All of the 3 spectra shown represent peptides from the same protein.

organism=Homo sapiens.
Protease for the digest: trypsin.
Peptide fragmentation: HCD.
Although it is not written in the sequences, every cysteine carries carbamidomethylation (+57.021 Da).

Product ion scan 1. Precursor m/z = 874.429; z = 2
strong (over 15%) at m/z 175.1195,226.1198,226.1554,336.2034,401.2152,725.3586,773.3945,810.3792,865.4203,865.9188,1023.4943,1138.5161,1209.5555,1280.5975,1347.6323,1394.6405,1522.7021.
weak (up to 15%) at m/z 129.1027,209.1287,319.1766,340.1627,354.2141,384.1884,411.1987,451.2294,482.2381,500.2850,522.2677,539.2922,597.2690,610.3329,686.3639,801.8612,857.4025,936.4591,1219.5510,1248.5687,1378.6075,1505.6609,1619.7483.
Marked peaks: 865.9188 prec-NH3 2+, 865.4203 prec-H2O 2+, 401.2152 y3, 1023.4943 y8, 810.3792 y14 2+, 1394.6405 y12, 1209.5555 y10, 226.1554 b2, 1280.5975 y11, 1138.5161 y9, 725.3586 b7, 336.2034 b3-H2O, 1347.6323 b12, 1522.7021 y13, 175.1195 y1, 773.3945 y6, 226.1198 PQ internal, 500.2850 y4, 1619.7483 y14, 384.1884 y3-NH3, 354.2141 b3, 340.1627 PQN internal, 1505.6609 y13-NH3, 539.2922 b5, 936.4591 y7, 411.1987 PQNA internal, 686.3639 y5, 209.1287 b2-NH3, 451.2294 b4-NH3, 1248.5687 b11, 801.8612 y14-NH3 2+, 610.3329 b6, 522.2677 b5-NH3, 482.2381 PQNAA internal
Proposed sequence: KPQNAADSYSWVPER [99%]

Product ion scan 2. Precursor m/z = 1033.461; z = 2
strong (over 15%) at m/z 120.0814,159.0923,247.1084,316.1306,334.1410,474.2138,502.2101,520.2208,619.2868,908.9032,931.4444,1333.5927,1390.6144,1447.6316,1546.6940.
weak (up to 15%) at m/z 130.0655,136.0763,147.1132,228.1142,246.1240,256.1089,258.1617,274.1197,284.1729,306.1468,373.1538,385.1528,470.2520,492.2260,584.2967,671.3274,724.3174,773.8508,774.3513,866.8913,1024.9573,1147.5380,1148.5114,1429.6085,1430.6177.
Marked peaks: 502.2101 b4-H2O, 1447.6316 y13, 159.0923 Imm-W, 334.1410 b3, 316.1306 b3-H2O, 931.4444 y7, 520.2208 b4, 247.1084 b2, 1546.6940 y14, 120.0814 Imm-F, 1390.6144 y12, 619.2868 b5, 1333.5927 y11, 671.3274 y5, 274.1197 SW internal, 306.1468 a3, 256.1089 SW-H2O internal, 1430.6177 y13-H2O M+1, 492.2260 a4, 774.3513 y14 2+ M+1, 470.2520 y3, 584.2967 y4, 246.1240 SW-CO internal, 1429.6085 y13-H2O, 724.3174 y13 2+, 773.8508 y14 2+, 284.1729 y2, 866.8913 y15 2+, 136.0763 Imm-Y, 147.1132 y1
Proposed sequence: [Acetyl]-GFSWVGGGEDTPYSNWHK [99%]

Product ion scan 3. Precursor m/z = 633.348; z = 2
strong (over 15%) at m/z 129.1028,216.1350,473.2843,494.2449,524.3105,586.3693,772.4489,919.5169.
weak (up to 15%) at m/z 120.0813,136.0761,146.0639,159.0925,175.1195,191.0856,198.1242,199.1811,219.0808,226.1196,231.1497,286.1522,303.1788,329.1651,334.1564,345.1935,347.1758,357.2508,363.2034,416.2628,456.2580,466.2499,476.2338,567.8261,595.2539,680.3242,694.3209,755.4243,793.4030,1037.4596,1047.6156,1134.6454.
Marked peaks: 919.5169 y7, 772.4489 y6, 473.2843 y4, 586.3693 y5, 216.1350 SK internal, 494.2449 b4, 524.3105 y8 2+, 476.2338 b4-H2O, 175.1195 y1, 1134.6454 y9, 1047.6156 y8, 347.1758 b3, 567.8261 y9 2+, 334.1564 FW internal, 191.0856 a2, 120.0813 Imm-F, 793.4030 b6, 680.3242 b5, 198.1242 SK-H2O internal, 466.2499 a4, 286.1522 y2-NH3, 345.1935 SKF-H2O internal, 303.1788 y2, 329.1651 b3-H2O, 456.2580 y4-NH3, 363.2034 SKF internal, 219.0808 b2, 416.2628 y3, 159.0925 Imm-W, 755.4243 y6-NH3
Proposed sequence: MSKFWIGLQR [99%]

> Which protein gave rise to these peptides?
Complement component C1q receptor (CD93, Q9NPY3).

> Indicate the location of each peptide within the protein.
MSKFWIGLQR (90-99), GFSWVGGGEDTPYSNWHK (113-130), KPQNAADSYSWVPER (620-634).

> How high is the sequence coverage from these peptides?
They account for 43 of the protein's 652 residues (7%).